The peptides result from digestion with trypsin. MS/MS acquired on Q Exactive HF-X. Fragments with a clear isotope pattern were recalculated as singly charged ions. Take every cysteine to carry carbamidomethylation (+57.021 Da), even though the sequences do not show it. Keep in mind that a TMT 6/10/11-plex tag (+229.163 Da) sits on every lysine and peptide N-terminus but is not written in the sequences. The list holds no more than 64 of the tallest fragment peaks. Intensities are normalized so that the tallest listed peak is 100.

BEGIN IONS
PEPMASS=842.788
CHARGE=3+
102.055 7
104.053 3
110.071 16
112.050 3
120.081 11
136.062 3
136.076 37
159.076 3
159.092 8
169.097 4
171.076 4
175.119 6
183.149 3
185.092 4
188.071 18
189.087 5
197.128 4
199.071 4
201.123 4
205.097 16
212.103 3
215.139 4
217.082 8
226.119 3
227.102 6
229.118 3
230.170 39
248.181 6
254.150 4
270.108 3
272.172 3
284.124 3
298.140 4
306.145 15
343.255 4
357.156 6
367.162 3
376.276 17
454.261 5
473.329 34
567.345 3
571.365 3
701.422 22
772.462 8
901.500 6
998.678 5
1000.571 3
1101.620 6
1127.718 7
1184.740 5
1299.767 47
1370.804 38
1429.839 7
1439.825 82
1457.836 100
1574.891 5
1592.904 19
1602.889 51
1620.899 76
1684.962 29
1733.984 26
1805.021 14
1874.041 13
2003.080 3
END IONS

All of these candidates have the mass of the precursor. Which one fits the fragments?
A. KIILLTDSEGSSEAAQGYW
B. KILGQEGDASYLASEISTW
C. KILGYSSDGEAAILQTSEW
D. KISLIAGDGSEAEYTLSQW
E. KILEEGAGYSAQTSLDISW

Which one? B, KILGQEGDASYLASEISTW. Tally of matched b and y ions: 1 for A, 11 for B, 1 for C, 1 for D and 1 for E.

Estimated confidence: 0.95
Other possibilities: IKLGQEGDASYLASEISTW (confidence 0.05)
Identified fragments (best match): Imm-E at 102.055, Imm-Y at 136.076, internal AS at 159.076, Imm-W at 159.092, internal ST-18 at 171.076, internal ST at 189.087, internal SE-18 at 199.071, internal IS at 201.123, y1 at 205.097, internal SE at 217.082, whole tag at 230.170, y2 at 306.145, b5 at 998.678, b6 at 1127.718, b7 at 1184.740, b8 at 1299.767, b9 at 1370.804, a10 at 1429.839, b10-18 at 1439.825, b10 at 1457.836, a11 at 1592.904, b11-18 at 1602.889, b11 at 1620.899, b12 at 1733.984, b13 at 1805.021, b14-18 at 1874.041, b15-18 at 2003.080